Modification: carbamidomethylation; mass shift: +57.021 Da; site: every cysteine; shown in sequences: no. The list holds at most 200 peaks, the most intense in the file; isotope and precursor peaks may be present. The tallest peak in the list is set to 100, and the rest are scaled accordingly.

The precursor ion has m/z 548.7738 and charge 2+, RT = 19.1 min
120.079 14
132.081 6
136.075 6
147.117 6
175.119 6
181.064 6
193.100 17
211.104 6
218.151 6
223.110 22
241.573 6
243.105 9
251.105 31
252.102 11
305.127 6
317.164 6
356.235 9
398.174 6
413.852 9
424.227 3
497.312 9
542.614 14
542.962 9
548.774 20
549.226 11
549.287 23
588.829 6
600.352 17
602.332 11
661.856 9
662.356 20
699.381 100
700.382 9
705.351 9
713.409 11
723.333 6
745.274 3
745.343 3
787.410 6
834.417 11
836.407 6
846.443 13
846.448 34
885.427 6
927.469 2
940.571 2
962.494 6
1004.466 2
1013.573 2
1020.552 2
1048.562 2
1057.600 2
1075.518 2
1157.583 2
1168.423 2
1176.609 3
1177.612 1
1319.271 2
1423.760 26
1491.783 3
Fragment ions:
175.119 y1
602.332 y5
699.381 y6
846.448 y7
251.105 b2
398.174 b3
356.235 y3-17
223.110 a2
548.774 prec^2+
120.079 imm. F
136.075 imm. Y
700.382 y6 iso1
Call: SYFPDNVVR
Assignment confidence: 95%
Also possible: none in contention
Formula: C50H73N13O15; Error: -1.7 ppm; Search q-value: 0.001; Precursor neutral mass: 1095.533 Da

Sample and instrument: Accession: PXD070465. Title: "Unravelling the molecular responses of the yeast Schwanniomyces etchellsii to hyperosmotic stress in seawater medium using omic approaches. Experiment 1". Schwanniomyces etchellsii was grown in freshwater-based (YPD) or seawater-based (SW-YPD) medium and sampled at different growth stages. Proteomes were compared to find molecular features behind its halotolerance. Experimental condition: organism: Schwanniomyces etchellsii; strain: CECT 11406; material: yeast cells. enzyme=trypsin. These spectra were measured on TripleTOF 6600+.